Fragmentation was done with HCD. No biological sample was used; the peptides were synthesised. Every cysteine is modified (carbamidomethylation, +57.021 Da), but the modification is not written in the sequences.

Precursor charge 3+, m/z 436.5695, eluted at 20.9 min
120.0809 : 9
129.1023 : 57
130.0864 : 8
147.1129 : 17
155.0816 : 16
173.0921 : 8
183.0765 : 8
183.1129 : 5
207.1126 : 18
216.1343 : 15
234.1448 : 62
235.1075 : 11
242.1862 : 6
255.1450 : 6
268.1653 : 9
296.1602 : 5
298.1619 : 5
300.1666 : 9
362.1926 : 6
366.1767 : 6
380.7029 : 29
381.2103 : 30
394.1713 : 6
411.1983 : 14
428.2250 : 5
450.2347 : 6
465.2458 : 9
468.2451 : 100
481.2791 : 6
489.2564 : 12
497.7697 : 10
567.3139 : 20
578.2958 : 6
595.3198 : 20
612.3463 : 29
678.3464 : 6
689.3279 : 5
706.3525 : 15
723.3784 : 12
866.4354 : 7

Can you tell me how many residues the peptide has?
12 residues long.

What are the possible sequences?
EAIKGNQVSFSK, 99%

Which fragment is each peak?
147.1129 -> y1, 234.1448 -> y2, 381.2103 -> y3, 468.2451 -> y4, 567.3139 -> y5, 866.4354 -> y8, 497.7697 -> y9^2+, 129.1023 -> y1-18, 130.0864 -> y1-17, 216.1343 -> y2-18, 450.2347 -> y4-18, 678.3464 -> y6-17, 489.2564 -> y9-17^2+, 183.0765 -> b2-18, 296.1602 -> b3-18, 481.2791 -> b5-18, 595.3198 -> b6-18, 298.1619 -> b6-18^2+, 723.3784 -> b7-18, 362.1926 -> b7-18^2+, 173.0921 -> a2, 207.1126 -> int. SF-28, 235.1075 -> int. SF, 242.1862 -> int. IK, 300.1666 -> int. KGN, 428.2250 -> int. KGNQ, 120.0809 -> immonium F

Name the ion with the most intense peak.
The signal at m/z 468.2451 is annotated y4: the last 4 residues (SFSK), charge 1+.

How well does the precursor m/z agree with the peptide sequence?
The calculated m/z equals 436.5700; accordingly, the error equals -1.1 ppm.

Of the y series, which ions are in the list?
y1, y2, y3, y4, y5, y8 and y9.

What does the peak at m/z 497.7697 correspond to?
Peak at m/z 497.7697, assigned y9^2+: the last 9 residues (KGNQVSFSK), charge 2+.